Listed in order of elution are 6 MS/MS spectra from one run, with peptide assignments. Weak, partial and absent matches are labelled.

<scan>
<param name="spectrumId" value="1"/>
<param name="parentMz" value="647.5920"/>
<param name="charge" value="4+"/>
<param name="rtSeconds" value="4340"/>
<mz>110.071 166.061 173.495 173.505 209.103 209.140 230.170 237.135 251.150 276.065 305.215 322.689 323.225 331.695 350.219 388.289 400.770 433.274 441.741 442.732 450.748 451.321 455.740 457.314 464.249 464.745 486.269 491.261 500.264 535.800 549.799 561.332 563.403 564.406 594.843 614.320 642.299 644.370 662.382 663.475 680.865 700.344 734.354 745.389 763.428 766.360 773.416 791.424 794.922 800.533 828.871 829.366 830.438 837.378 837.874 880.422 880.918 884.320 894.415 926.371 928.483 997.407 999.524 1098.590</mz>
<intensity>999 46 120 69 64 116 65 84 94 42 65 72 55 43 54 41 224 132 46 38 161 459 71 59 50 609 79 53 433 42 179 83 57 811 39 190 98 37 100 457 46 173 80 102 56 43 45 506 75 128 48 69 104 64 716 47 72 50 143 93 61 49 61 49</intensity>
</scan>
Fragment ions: imm H 110.071, int. HA 209.103, int. HV-CO 209.140, int. HV 237.135, int. IH 251.150, int. DC(+57.02) 276.065, tag ion 305.215, int. IHV 350.219, y4²⁺ 400.770, b1 433.274, y1 451.321, b5-H2O²⁺ 455.740, y5²⁺ 457.314, b5²⁺ 464.745, b6-H2O²⁺ 491.261, b6²⁺ 500.264, b7²⁺ 549.799, b2 561.332, y2 564.406, y7²⁺ 594.843, b8²⁺ 614.320, b14³⁺ 642.299, b3-H2O 644.370, b3 662.382, y3 663.475, y9²⁺ 680.865, b10²⁺ 700.344, y10²⁺ 745.389, a4 763.428, b4-H2O 773.416, b4 791.424, y11²⁺ 794.922, y4 800.533, b12-H2O²⁺ 828.871, b12-NH3²⁺ 829.366, y12²⁺ 830.438, b12²⁺ 837.874, b13²⁺ 894.415, b5 928.483, b6 999.524, b7 1098.590
Proposed peptides:
* (+304.21)-QQTQ(+0.98)HAVEGDC(+57.02)DIHVLK(+304.21): almost certain, 99%

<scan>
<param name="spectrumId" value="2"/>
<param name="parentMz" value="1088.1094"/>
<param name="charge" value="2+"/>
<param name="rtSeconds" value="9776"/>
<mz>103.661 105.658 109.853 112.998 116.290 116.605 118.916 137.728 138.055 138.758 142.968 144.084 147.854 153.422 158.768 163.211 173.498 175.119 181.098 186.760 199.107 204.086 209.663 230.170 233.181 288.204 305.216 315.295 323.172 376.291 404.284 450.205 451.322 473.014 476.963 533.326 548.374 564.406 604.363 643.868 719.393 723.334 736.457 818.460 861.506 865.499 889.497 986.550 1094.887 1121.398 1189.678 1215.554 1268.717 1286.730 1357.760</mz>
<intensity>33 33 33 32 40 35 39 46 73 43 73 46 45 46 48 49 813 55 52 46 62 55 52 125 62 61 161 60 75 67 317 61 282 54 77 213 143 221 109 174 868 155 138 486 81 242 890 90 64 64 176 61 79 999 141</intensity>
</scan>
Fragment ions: tag ion 305.216, int. PPQ 323.172, a1 376.291, b1 404.284, y1 451.322, b2 533.326, y2 564.406, b3 604.363, y9²⁺ 643.868, b4 719.393, y4 736.457, b5 818.460, a6 861.506, y5 865.499, b6 889.497, b7 986.550, y8 1189.678, y9-H2O 1268.717, y9 1286.730, y10 1357.760
Proposed peptides:
* (+304.21)-VEADVAPPQVQ(+0.98)GDLK(+304.21): almost certain, 98%

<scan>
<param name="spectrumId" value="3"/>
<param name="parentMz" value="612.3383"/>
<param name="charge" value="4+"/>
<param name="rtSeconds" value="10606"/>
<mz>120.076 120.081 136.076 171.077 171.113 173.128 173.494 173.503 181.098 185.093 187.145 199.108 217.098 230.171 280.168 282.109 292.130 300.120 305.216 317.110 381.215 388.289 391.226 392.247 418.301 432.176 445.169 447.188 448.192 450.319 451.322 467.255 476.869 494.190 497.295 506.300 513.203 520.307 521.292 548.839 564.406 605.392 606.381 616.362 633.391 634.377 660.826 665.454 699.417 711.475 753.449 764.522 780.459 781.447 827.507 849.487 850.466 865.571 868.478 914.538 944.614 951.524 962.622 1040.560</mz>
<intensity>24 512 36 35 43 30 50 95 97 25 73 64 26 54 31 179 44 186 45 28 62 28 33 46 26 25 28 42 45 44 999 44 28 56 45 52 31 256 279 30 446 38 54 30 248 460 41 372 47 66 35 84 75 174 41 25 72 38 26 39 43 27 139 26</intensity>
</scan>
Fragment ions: imm F 120.081, int. PT-CO 171.113, int. PT-H2O 181.098, int. PT 199.108, tag ion 305.216, int. SDN 317.110, b1 392.247, int. SDNQ 445.169, y1 451.322, b2 521.292, y2 564.406, a3 606.381, b3-H2O 616.362, b3 634.377, y3 665.454, a4 753.449, y4 764.522, b4 781.447, b5-H2O 850.466, y5 865.571, b5 868.478, y6-H2O 944.614, y6 962.622, b7 1040.560
Proposed peptides:
* (+304.21)-SQ(+0.98)IFSTASDNQPTVTIK(+304.21): highly likely, 95%

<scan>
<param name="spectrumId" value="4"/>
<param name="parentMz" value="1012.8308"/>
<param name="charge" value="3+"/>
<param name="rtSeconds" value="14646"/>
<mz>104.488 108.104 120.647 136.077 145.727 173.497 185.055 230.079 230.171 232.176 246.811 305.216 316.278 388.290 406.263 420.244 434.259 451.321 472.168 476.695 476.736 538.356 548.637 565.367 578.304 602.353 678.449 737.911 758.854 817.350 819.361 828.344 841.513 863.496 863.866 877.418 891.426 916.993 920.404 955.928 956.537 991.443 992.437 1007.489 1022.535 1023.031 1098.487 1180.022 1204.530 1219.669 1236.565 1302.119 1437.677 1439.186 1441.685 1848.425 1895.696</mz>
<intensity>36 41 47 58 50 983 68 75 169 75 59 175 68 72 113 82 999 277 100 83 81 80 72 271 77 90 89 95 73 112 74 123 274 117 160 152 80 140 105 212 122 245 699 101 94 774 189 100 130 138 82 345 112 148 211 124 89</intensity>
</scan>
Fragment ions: -
Proposed peptides: not identified

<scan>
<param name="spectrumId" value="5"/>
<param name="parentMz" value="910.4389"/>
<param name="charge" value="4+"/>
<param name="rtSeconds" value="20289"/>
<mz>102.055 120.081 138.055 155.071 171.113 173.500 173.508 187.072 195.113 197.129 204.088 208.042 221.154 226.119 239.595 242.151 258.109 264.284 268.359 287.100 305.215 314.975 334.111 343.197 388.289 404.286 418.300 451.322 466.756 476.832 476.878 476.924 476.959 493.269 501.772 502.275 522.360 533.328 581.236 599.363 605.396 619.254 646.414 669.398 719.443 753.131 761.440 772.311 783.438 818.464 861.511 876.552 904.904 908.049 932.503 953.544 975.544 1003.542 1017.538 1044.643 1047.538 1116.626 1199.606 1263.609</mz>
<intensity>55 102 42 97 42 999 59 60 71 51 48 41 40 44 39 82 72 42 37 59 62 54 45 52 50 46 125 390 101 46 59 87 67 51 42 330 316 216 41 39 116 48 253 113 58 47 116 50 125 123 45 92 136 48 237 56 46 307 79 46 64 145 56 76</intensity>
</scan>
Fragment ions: imm E 102.055, imm F 120.081, int. LG 171.113, int. GE 187.072, int. QL 242.151, int. EQ 258.109, int. N(+0.98)GN 287.100, tag ion 305.215, int. MDS 334.111, b1 418.300, y1 451.322, y2 522.360, b2 533.328, y3-CH4SO 605.396, b3 646.414, y3 669.398, y4-CH4SO 719.443, b4 761.440, y4 783.438, b5 818.464, b6 932.503, y6-CH4SO 953.544, a7 975.544, b7 1003.542, y6 1017.538, b8 1116.626, y8-CH4SO 1199.606, y8 1263.609
Proposed peptides:
* (+304.21)-LDLN(+0.98)GNALGEEGC(+57.02)EQLQEVMDSFNM(+15.99)AK(+304.21) with an M+1 precursor: highly likely, 90%

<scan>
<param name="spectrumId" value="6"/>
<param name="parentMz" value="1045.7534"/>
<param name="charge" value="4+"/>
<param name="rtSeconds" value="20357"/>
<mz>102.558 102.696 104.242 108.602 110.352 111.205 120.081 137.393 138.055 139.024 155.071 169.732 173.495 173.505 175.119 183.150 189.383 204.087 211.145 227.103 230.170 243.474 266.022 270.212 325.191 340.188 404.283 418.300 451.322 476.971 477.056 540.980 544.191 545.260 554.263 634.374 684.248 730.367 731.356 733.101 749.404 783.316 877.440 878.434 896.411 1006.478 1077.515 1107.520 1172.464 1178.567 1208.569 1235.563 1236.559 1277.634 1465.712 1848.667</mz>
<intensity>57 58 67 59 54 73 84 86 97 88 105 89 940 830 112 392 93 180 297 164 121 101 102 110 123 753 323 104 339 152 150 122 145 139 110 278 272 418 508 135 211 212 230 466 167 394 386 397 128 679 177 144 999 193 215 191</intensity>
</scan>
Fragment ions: imm F 120.081, y1 175.119, int. EPI 340.188, b1 404.283, int. PSEDD 544.191, b3 634.374, y7 730.367, b4 749.404, y8 877.440, y9 1006.478, y10 1077.515, b7 1107.520, y11 1178.567, a8 1208.569, b8 1236.559, y12 1277.634, y14 1465.712
Proposed peptides:
* (+304.21)-VTEDENDEPIEIPSEDDGTVLLSTVTAQ(+0.98)FPGAC(+57.02)GLR: highly likely, 90%

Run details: In terms of species, the sample is from Mus musculus. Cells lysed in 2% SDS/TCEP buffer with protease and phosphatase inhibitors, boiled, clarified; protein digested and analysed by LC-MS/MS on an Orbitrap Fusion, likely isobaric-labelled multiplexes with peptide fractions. Proteolysis was carried out with trypsin. Fragment spectra were generated by HCD and measured on Orbitrap Fusion.